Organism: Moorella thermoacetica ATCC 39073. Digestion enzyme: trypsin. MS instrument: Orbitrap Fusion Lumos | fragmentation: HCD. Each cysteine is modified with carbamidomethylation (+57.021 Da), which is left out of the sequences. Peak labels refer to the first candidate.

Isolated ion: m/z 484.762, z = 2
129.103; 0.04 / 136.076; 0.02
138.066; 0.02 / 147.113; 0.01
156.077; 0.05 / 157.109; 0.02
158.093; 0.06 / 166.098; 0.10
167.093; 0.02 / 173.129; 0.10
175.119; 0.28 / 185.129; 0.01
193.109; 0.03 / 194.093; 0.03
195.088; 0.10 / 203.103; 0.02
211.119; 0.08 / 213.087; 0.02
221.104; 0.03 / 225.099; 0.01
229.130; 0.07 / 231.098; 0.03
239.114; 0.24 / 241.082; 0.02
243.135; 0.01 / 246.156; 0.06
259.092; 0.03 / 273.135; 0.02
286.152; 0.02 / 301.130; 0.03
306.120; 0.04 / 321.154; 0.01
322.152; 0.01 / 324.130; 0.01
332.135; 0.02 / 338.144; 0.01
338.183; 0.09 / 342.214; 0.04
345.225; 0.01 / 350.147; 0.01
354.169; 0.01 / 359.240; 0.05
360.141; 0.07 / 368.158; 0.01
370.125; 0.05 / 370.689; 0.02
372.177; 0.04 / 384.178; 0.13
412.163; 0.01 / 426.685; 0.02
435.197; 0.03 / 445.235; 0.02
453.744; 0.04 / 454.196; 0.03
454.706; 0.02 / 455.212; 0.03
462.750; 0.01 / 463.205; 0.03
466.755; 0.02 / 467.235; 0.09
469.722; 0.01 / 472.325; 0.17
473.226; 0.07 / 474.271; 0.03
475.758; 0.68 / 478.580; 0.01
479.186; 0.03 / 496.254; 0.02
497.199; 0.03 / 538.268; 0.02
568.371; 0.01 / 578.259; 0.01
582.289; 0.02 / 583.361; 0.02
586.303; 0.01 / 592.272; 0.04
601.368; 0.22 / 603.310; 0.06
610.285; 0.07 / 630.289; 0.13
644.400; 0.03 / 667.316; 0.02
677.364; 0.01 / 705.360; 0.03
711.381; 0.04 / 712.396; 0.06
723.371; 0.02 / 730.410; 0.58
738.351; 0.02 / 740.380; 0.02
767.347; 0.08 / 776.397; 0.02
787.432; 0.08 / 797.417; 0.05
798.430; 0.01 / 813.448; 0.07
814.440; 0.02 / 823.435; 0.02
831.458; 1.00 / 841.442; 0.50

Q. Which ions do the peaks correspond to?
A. 175.119 (y1 +R), 246.156 (y2 +A), 359.240 (y3 +I), 472.325 (y4 +L), 601.368 (y5 +E), 730.410 (y6 +E), 831.458 (y7 +T), 239.114 (b2 +HT), 368.158 (b3 +E), 497.199 (b4 +E), 610.285 (b5 +L), 723.371 (b6 +I), 157.109 (y1-H2O), 158.093 (y1-NH3), 229.130 (y2-NH3), 342.214 (y3-NH3), 583.361 (y5-H2O), 712.396 (y6-H2O), 813.448 (y7-H2O), 221.104 (b2-H2O), 350.147 (b3-H2O), 479.186 (b4-H2O), 592.272 (b5-H2O), 705.360 (b6-H2O), 776.397 (b7-H2O), 211.119 (a2), 582.289 (a5), 475.758 (parent-H2O++), 185.129 (int IA), 203.103 (int TE-CO), 213.087 (int TE-H2O), 231.098 (int TE), 241.082 (int EE-H2O), 243.135 (int EL), 259.092 (int EE), 354.169 (int EEL-H2O), 360.141 (int TEE), 372.177 (int EEL), 473.226 (int TEEL)

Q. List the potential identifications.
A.
* HTEELIAR [secure]

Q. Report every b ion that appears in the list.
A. b2, b3, b4, b5 and b6.

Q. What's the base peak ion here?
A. The peak at m/z 831.458 comes from y7, that is, the last 7 residues (TEELIAR), charge 1+.

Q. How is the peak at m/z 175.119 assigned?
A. That's y1 at m/z 175.119, in other words the last residue (R), charge 1+.

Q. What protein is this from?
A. Malate dehydrogenase (Oxaloacetate decarboxylating) (Moth_0401, Q2RLF4), residues 399 to 406; the same sequence is also encoded elsewhere (other genes: 3).